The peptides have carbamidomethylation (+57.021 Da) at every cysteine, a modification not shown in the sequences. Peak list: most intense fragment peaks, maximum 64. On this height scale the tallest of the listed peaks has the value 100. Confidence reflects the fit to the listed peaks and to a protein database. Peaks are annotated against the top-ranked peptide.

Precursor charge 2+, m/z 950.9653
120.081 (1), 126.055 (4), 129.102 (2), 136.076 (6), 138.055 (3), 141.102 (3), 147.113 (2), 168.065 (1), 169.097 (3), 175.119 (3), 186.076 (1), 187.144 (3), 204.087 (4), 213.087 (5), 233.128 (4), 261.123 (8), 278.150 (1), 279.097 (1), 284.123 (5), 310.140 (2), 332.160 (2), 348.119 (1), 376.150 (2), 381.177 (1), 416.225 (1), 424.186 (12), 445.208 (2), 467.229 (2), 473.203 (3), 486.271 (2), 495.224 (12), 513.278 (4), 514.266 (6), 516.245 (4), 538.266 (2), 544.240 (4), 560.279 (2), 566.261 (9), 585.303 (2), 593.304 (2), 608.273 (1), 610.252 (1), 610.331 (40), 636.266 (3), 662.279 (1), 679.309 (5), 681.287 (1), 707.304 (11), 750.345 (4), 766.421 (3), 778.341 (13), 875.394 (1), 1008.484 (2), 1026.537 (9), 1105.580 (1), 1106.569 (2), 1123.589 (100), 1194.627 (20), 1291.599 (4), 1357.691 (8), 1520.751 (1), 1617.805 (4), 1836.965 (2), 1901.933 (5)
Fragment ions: [(175.119, "y1 +R"), (416.225, "y4 +PGS"), (513.278, "y5 +P"), (610.331, "y6 +P"), (766.421, "y8 +GV"), (1026.537, "y10 +PY"), (1123.589, "y11 +P"), (1194.627, "y12 +A"), (1357.691, "y13 +Y"), (1520.751, "y14 +Y"), (1617.805, "y15 +P"), (169.097, "b2 +AP"), (284.123, "b3 +D"), (381.177, "b4 +P"), (544.240, "b5 +Y"), (707.304, "b6 +Y"), (778.341, "b7 +A"), (875.394, "b8 +P"), (1291.599, "b12"), (593.304, "y6-NH3"), (1105.580, "y11-H2O"), (1106.569, "y11-NH3"), (141.102, "a2"), (516.245, "a5"), (679.309, "a6"), (750.345, "a7"), (213.087, "PD internal"), (233.128, "PY-CO internal"), (261.123, "PY internal"), (310.140, "PDP internal"), (332.160, "YAP internal"), (376.150, "DPY internal"), (424.186, "PYY internal"), (473.203, "PDPY internal"), (495.224, "PYYA internal"), (514.266, "PPYGV internal"), (636.266, "PDPYY internal"), (136.076, "immonium Y")]
Top candidate: APDPYYAPPYGVPPPGSR
Estimated confidence: firm, 99%
Formula: C90H125N21O25
Bond coverage: 12 of 17
Measured neutral mass: 1899.916 Da
Order not fixed by the main ion series: A1-P2, P9-Y10, G11-V12, P15-S17

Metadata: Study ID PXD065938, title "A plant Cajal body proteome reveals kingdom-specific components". Organism(s): Nicotiana benthamiana. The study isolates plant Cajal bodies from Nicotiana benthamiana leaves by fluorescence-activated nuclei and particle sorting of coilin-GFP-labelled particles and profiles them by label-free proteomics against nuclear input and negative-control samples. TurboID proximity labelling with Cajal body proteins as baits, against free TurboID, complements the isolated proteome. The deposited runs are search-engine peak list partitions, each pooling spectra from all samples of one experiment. Experimental condition: material: leaf; extract: streptavidin-enriched biotinylated proteins; treatment: biotin labelling; method: Q Exactive HF, top7; pooled peak list. The digesting enzyme was trypsin. Multiply charged fragments may be listed at their singly charged m/z, since the data were charge-deconvoluted.